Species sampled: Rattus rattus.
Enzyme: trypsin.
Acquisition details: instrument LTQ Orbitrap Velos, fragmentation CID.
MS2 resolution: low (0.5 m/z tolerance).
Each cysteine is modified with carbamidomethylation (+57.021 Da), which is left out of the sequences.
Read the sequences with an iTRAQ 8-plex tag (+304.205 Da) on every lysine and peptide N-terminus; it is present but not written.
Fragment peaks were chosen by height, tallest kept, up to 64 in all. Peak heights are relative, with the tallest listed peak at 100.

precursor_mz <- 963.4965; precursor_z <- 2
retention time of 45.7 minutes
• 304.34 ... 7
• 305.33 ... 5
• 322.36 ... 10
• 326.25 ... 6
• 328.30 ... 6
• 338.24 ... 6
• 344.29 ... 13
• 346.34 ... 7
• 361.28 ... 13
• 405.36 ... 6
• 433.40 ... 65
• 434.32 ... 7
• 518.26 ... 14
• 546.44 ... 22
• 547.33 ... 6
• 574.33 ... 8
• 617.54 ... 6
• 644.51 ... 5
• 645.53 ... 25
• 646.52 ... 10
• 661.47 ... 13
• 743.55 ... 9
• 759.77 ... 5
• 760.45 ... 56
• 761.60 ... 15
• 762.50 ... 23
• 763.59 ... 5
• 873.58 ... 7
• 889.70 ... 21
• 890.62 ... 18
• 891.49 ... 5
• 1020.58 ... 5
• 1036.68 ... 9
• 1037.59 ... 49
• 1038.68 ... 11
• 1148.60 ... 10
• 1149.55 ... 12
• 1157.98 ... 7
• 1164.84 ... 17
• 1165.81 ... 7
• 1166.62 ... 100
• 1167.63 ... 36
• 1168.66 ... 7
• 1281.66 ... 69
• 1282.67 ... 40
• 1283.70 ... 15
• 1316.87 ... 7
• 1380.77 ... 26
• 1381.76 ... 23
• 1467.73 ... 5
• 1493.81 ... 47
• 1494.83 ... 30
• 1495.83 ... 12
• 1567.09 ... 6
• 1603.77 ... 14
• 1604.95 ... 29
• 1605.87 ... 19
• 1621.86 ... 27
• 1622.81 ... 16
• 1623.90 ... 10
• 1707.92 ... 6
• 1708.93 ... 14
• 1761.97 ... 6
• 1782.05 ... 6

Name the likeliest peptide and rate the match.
{"QLVDEFQTSGGVGER": "99%"}

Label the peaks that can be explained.
y2+	304.34
y3+	361.28
y6+	574.33
y7+	661.47
y8+	762.50
y10+	1037.59
y11+	1166.62
y12+	1281.66
y13+	1380.77
y14+	1493.81
b1+	433.40
b2+	546.44
b3+	645.53
b4+	760.45
b5+	889.70
b6+	1036.68
b7+	1164.84
y3-NH3+	344.29
y7-NH3+	644.51
y7-H2O++	322.36
y9-NH3+	873.58
y10-NH3+	1020.58
y11-H2O+	1148.60
y11-NH3+	1149.55
b4-NH3+	743.55
b13-H2O+	1604.95
a1+	405.36
a3+	617.54
b1+ 13C	434.32
b2+ 13C	547.33
b3+ 13C	646.52
b4+ 13C	761.60
y8+ 13C	763.59
y10+ 13C	1038.68
b7+ 13C	1165.81
y11+ 13C	1167.63
y12+ 13C	1282.67
y13+ 13C	1381.76
y14+ 13C	1494.83

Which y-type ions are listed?
y2, y3, y6, y7, y8, y10, y11, y12, y13 and y14.

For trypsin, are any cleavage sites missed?
No, none.